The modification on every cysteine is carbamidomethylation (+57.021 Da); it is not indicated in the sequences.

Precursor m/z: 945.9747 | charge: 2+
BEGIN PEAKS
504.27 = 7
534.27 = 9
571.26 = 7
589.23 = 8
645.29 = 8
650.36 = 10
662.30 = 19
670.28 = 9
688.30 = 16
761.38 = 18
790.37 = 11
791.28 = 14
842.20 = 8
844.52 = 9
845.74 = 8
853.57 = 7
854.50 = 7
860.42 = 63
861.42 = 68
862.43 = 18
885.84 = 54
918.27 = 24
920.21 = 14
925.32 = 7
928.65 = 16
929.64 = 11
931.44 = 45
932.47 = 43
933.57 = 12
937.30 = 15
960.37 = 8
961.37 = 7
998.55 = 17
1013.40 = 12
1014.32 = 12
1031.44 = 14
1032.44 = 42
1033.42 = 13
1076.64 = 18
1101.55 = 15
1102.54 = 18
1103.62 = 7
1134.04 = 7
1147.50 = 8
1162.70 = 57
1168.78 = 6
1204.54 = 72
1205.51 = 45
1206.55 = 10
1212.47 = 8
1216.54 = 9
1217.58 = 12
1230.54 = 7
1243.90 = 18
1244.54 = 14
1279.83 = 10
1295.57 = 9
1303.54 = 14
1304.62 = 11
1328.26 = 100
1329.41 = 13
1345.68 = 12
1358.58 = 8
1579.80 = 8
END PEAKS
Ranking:
1) SPQSFQDGLAPLSTDLSK, 90%
PTMs: none
Elemental formula: C82H131N21O30
Theoretical neutral mass: 1889.9371 Da
Explained intensity: 15%
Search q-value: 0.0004
Residues the ladder does not order: S1-Q6, G8-L9, P11-L12, S13-K18
Matched peaks: 650.36 (y6); 790.37 (b7); 860.42 (y8); 931.44 (y9); 960.37 (b9); 1013.40 (b10-H2O); 1031.44 (b10); 1101.55 (y11); 1216.54 (y12)

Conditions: Organism(s): Magallana gigas. Protease for the digest: trypsin. MS2 fragmentation method: CID. Fragment masses are of low resolution, good to about 0.5 m/z.